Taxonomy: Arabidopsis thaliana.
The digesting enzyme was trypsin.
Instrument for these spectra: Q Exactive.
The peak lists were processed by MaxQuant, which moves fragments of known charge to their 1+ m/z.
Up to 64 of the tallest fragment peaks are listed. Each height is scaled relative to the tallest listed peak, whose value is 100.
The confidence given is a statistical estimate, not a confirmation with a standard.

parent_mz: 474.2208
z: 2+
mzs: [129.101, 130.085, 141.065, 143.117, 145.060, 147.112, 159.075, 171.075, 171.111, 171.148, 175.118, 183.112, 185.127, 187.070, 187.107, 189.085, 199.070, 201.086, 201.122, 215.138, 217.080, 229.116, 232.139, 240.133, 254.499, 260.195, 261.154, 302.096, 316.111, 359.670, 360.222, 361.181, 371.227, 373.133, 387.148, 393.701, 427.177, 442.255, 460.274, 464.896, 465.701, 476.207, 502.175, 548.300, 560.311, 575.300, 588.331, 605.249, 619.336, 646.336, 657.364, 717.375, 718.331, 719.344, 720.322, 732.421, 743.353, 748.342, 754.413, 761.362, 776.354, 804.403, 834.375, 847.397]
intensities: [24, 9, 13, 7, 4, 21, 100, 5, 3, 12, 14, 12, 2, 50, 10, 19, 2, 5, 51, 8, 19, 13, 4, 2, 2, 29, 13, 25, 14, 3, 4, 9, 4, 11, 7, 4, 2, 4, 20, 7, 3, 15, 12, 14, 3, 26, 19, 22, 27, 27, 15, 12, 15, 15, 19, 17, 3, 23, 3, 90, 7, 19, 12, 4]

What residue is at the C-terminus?
K (lysine).

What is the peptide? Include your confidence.
DADADAEIK [0.99]

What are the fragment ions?
a2 = 159.075, y7 = 761.362, b2 = 187.070, y2 = 260.195, y6 = 646.336, y5 = 575.300, b3 = 302.096, y1-H2O = 129.101, y1 = 147.112, y4 = 460.274, DAE internal = 316.111, b4 = 373.133, y1-NH3 = 130.085, ADAE internal = 387.148, AE internal = 201.086, y3-H2O = 371.227, y7-H2O = 743.353, parent-NH3^2+ = 465.701

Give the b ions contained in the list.
b2, b3 and b4.

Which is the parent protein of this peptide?
(thale cress) hypothetical protein (At3g24570, A0A7G2ERS1), residues 56 to 64.